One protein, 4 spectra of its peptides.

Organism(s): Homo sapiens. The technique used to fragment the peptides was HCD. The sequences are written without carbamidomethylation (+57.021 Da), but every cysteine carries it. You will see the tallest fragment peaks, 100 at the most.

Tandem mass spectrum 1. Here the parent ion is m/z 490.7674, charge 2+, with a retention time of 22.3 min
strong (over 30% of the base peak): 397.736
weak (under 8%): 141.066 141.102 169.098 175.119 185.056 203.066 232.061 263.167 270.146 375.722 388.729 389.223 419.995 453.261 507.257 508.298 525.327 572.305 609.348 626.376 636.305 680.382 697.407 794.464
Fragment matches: 141.102 is int PA-CO; 169.098 is int PA; 175.119 is y1; 263.167 is y4++; 270.146 is int PAT; 388.729 is y7-H2O++; 389.223 is y7-NH3++; 397.736 is y7++; 508.298 is y4-NH3; 525.327 is y4; 609.348 is y5-NH3; 626.376 is y5; 680.382 is y6-NH3; 697.407 is y6; 794.464 is y7
Assignment: ADPATPRPR
Confidence in the match: 0.99

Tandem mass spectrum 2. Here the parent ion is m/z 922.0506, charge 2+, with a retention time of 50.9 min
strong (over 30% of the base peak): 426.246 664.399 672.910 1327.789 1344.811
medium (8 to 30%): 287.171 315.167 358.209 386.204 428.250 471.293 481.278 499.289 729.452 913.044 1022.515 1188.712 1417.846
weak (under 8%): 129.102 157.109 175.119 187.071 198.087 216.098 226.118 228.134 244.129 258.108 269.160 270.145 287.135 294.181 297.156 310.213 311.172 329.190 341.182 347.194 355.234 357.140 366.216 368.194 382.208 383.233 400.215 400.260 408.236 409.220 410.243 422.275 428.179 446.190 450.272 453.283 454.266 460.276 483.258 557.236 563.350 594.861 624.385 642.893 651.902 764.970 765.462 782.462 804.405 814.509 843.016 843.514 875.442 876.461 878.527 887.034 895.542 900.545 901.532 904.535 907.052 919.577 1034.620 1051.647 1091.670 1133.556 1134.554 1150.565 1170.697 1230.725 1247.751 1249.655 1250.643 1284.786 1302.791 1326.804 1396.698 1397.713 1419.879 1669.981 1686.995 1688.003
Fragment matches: 157.109 is y1-H2O; 175.119 is y1; 198.087 is b3-H2O; 216.098 is b3; 226.118 is int SGV-H2O; 228.134 is int GVA; 244.129 is int SGV; 287.171 is a4; 294.181 is int PPV; 297.156 is b4-H2O; 315.167 is b4; 329.190 is y3; 358.209 is a5; 368.194 is b5-H2O; 386.204 is b5; 408.236 is y4-H2O; 409.220 is y4-NH3; 426.246 is y4; 450.272 is int PPVGV; 471.293 is a6; 481.278 is b6-H2O; 499.289 is b6; 624.385 is y12++; 664.399 is y13-NH3++; 672.910 is y13++; 729.452 is y14++; 764.970 is y15++; 782.462 is y7; 814.509 is y16++; 843.016 is y17++; 843.514 is y17++ iso1; 878.527 is y8-NH3; 895.542 is y8; 913.044 is parent-H2O++; 1034.620 is y10-NH3; 1051.647 is y10; 1230.725 is y12-NH3; 1247.751 is y12; 1326.804 is y13-H2O; 1327.789 is y13-NH3; 1344.811 is y13; 1417.846 is b15
Assignment: ASGVALPPVGVLSLRPPGR
Confidence in the match: 0.99

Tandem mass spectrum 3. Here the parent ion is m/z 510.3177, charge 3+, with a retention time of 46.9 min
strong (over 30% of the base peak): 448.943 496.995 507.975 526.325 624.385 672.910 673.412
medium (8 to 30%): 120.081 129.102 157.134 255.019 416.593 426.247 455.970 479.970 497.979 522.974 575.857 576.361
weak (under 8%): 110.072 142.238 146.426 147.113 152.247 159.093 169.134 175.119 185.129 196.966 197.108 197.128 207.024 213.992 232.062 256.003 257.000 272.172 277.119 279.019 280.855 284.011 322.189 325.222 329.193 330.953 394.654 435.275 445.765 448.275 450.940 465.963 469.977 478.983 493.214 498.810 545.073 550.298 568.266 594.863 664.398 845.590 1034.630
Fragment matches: 157.134 is a2; 175.119 is y1; 185.129 is b2; 329.193 is y3; 416.593 is y12+++; 426.247 is y4; 448.275 is y8++; 448.943 is y13+++; 526.325 is y10++; 575.857 is y11++; 576.361 is y11++ iso1; 624.385 is y12++; 664.398 is y13-NH3++; 672.910 is y13++; 673.412 is y13++ iso1
Assignment: ALPPVGVLSLRPPGR
Confidence in the match: 0.99

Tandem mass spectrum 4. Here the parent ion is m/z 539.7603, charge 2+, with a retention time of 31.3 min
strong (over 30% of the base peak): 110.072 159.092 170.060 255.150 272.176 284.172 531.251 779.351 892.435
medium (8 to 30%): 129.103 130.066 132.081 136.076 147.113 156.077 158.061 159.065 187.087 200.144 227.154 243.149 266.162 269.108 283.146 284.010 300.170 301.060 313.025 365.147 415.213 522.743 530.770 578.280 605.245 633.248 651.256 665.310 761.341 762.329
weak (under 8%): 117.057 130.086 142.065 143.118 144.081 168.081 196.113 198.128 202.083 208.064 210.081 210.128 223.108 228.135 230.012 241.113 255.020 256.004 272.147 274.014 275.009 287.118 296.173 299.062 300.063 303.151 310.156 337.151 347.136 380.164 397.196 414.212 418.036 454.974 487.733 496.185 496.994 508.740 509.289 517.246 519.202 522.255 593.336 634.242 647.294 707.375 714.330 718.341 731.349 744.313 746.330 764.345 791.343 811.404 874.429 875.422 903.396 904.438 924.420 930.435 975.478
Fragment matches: 110.072 is imm(H); 129.103 is y1-H2O; 130.086 is y1-NH3; 136.076 is imm(Y); 147.113 is y1; 159.092 is imm(W); 202.083 is int NS; 228.135 is int LN; 241.113 is int MH-CO; 266.162 is y2-H2O; 269.108 is int MH; 272.176 is a2; 284.172 is y2; 300.170 is b2; 347.136 is int NSY-H2O; 365.147 is int NSY; 414.212 is b3; 415.213 is y3; 496.185 is int NSYM; 519.202 is int SYMH; 531.251 is parent-NH3++; 578.280 is y4; 665.310 is y5; 761.341 is y6-H2O; 762.329 is y6-NH3; 779.351 is y6; 874.429 is y7-H2O; 892.435 is y7
Assignment: WLNSYMHK
Confidence in the match: 0.99

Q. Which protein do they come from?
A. Tuberoinfundibular peptide of 39 residues (PTH2, Q96A98).

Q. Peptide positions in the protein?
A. ASGVALPPVGVLSLRPPGR (31-49), ALPPVGVLSLRPPGR (35-49), ADPATPRPR (52-60), WLNSYMHK (86-93).

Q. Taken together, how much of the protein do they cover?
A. Sequence coverage: 36/100 residues, 36%.